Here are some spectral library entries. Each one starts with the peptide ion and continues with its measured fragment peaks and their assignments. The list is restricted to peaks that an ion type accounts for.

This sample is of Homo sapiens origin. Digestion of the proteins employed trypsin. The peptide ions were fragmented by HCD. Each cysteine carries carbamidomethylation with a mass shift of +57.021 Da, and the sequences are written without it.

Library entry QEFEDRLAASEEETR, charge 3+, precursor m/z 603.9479
101.071 | 9 (a1)
102.055 | 9 (immonium E)
120.081 | 39 (immonium F)
175.119 | 11 (y1)
217.082 | 4 (internal SE)
230.112 | 4 (a2)
240.098 | 9 (b2-H2O)
241.082 | 12 (b2-NH3)
276.167 | 28 (y2)
405.208 | 7 (y3)
534.251 | 27 (y4)
581.294 | 10 (y10++)
597.943 | 100 (p-H2O+++)
629.792 | 10 (b11-H2O++)
638.810 | 18 (y11++)
663.291 | 16 (y5)
694.320 | 10 (b12-H2O++)
750.325 | 34 (y6)
758.834 | 7 (b13-H2O++)
776.865 | 51 (y13++)
788.322 | 16 (b6-NH3)
821.361 | 26 (y7)
841.388 | 8 (y14++)
841.883 | 10 (y14++ 13C)
892.404 | 4 (y8)
901.400 | 12 (b7-NH3)
972.448 | 12 (b8-NH3)
1005.473 | 4 (y9)
1043.474 | 10 (b9-NH3)
1130.519 | 5 (b10-NH3)
Match confidence: firm

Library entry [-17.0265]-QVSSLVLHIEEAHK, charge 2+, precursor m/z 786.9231
110.071 | 84 (immonium H)
129.102 | 11 (y1-H2O)
130.086 | 12 (y1-NH3)
147.113 | 19 (y1)
183.113 | 15 (a2)
209.104 | 14 (internal AH)
211.108 | 11 (b2)
223.156 | 14 (internal LH-CO)
251.151 | 30 (internal LH)
266.161 | 24 (y2-H2O)
270.145 | 11 (a3)
284.172 | 43 (y2)
298.140 | 24 (b3)
350.219 | 12 (internal VLH)
355.209 | 24 (y3)
357.177 | 13 (a4)
364.235 | 10 (internal LHI)
367.161 | 100 (b4-H2O)
385.172 | 65 (b4)
432.222 | 22 (y7++)
467.189 | 10 (internal EEAH)
470.261 | 21 (a5)
480.245 | 100 (b5-H2O)
484.251 | 21 (y4)
488.765 | 12 (y8++)
498.256 | 72 (b5)
509.236 | 17 (internal HIEE)
538.299 | 9 (y9++)
569.330 | 8 (a6)
595.284 | 14 (y5-H2O)
597.325 | 49 (b6)
613.294 | 41 (y5)
708.368 | 10 (y6-H2O)
710.409 | 12 (b7)
726.379 | 50 (y6)
845.427 | 13 (y7-H2O)
847.469 | 33 (b8)
863.438 | 80 (y7)
958.511 | 12 (y8-H2O)
960.552 | 14 (b9)
976.522 | 71 (y8)
1075.590 | 36 (y9)
1089.594 | 16 (b10)
1218.638 | 28 (b11)
1289.675 | 29 (b12)
Match confidence: firm

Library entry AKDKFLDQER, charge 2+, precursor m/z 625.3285
175.118 | 25 (y1)
183.112 | 7 (b2-NH3)
200.138 | 30 (b2)
244.129 | 21 (internal KD)
297.155 | 8 (b3-H2O)
315.165 | 24 (b3)
432.219 | 45 (y3)
443.262 | 9 (b4)
468.249 | 11 (y7++)
525.763 | 25 (y8++)
547.246 | 27 (y4)
572.314 | 12 (b5-H2O)
589.810 | 19 (y9++)
616.321 | 15 (p-H2O++)
616.820 | 20 (p-NH3++)
660.329 | 59 (y5)
703.412 | 7 (b6)
807.396 | 100 (y6)
818.439 | 15 (b7)
935.491 | 41 (y7)
1050.518 | 73 (y8)
Match confidence: firm

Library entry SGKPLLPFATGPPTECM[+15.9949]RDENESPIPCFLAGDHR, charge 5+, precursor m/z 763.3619
312.178 | 54 (y2)
316.166 | 8 (internal PFA)
324.227 | 7 (internal PLL)
347.218 | 22 (b7++)
399.203 | 12 (y7-H2O++)
405.161 | 6 (internal PCF)
452.323 | 5 (internal KPLL)
456.272 | 9 (b9++)
483.288 | 7 (b5)
484.227 | 11 (y4)
497.790 | 6 (b10-H2O++)
506.796 | 5 (b10++)
526.302 | 14 (b11-H2O++)
536.753 | 78 (y9++)
555.264 | 30 (y5)
596.377 | 64 (b6)
641.821 | 6 (y11++)
668.347 | 14 (y6)
685.339 | 6 (y12++)
815.413 | 19 (y7)
840.497 | 18 (b8)
883.053 | 8 (y22+++)
883.386 | 16 (y22+++ 13C)
911.532 | 14 (b9)
915.401 | 47 (y23+++)
934.410 | 5 (y24+++)
975.451 | 9 (y8)
1069.607 | 16 (b11)
1072.499 | 100 (y9)
1257.579 | 5 (b23-NH3++)
1282.633 | 11 (y11)
Match confidence: firm